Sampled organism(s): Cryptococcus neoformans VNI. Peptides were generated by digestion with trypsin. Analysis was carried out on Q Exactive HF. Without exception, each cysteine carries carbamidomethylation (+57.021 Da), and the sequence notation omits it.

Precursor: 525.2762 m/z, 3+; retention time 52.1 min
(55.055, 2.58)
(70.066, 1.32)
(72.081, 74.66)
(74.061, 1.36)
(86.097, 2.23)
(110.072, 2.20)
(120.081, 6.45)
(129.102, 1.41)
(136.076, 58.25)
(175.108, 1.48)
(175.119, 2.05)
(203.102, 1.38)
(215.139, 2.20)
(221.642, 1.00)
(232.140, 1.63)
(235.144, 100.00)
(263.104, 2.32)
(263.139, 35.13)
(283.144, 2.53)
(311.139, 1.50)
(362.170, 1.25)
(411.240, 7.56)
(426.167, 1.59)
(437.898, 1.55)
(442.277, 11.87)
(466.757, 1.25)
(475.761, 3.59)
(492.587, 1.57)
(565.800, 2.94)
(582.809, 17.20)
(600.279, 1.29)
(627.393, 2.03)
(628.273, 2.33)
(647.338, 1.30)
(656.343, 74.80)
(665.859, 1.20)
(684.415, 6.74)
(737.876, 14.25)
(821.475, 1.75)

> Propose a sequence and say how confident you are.
VYFDVEHGGKPLGR, probability 0.99

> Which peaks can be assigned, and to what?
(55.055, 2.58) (?)
(70.066, 1.32) (immonium P)
(72.081, 74.66) (immonium V)
(74.061, 1.36) (?)
(86.097, 2.23) (immonium L/I)
(110.072, 2.20) (immonium H)
(120.081, 6.45) (immonium F)
(129.102, 1.41) (?)
(136.076, 58.25) (immonium Y)
(175.108, 1.48) (?)
(175.119, 2.05) (y1)
(203.102, 1.38) (?)
(215.139, 2.20) (?)
(221.642, 1.00) (y4^2)
(232.140, 1.63) (y2)
(235.144, 100.00) (a2)
(263.104, 2.32) (int FD)
(263.139, 35.13) (b2)
(283.144, 2.53) (int YF-28)
(311.139, 1.50) (int YF)
(362.170, 1.25) (int FDV)
(411.240, 7.56) (y8^2)
(426.167, 1.59) (int YFD)
(437.898, 1.55) (y12^3)
(442.277, 11.87) (y4)
(466.757, 1.25) (y9-18^2)
(475.761, 3.59) (y9^2)
(492.587, 1.57) (?)
(565.800, 2.94) (?)
(582.809, 17.20) (y11^2)
(600.279, 1.29) (?)
(627.393, 2.03) (y6)
(628.273, 2.33) (?)
(647.338, 1.30) (y12-18^2)
(656.343, 74.80) (y12^2)
(665.859, 1.20) (?)
(684.415, 6.74) (y7)
(737.876, 14.25) (y13^2)
(821.475, 1.75) (y8)